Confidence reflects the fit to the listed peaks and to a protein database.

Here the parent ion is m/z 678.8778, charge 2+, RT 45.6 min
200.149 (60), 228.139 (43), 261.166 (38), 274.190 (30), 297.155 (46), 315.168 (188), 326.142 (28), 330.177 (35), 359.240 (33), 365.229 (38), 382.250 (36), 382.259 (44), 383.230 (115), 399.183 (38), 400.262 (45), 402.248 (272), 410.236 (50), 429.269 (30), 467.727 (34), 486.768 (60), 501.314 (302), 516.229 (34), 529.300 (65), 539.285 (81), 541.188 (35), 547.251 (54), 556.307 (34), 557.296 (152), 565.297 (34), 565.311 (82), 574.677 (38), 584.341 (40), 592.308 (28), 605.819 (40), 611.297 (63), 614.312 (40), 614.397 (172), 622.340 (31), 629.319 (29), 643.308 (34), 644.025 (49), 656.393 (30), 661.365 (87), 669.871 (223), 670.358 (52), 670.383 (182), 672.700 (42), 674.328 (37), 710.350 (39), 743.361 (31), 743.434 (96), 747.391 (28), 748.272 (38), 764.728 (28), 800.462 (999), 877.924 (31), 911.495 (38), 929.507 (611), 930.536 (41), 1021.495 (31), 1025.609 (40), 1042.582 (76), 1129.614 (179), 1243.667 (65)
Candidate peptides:
  LNSLEGQ(+0.98)LVQVR	0.99
Molecular formula: C58H101N17O20
Intensity explained: 68%
Organism: Bos taurus
Measured neutral mass: 1355.741 Da
Residues whose order the peaks leave open: V11-R12
Peak annotations: 800.462: y7, 929.507: y8, 501.314: y4, 402.248: y3, 669.871: precursor-18^2+, 315.168: b3, 1129.614: y10, 614.397: y5, 557.296: b5, 743.434: y6, 565.311: y10^2+, 539.285: b5-18, 1042.582: y9, 529.300: a5, 1243.667: y11, 670.358: precursor-17^2+, 410.236: b4-18, 297.155: b3-18, 614.312: b6, 911.495: y8-18, 556.307: y10-18^2+, 622.340: y11^2+, 743.361: b7, 274.190: y2

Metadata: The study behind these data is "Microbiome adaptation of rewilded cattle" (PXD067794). The sample comes from Bos taurus. Sample details: material: feces; setting: rewilded free-ranging herd, forest and coastal foraging; extract: microbial cell protein, in-gel tryptic digest. Protease used: trypsin. Spectra were acquired on timsTOF Pro.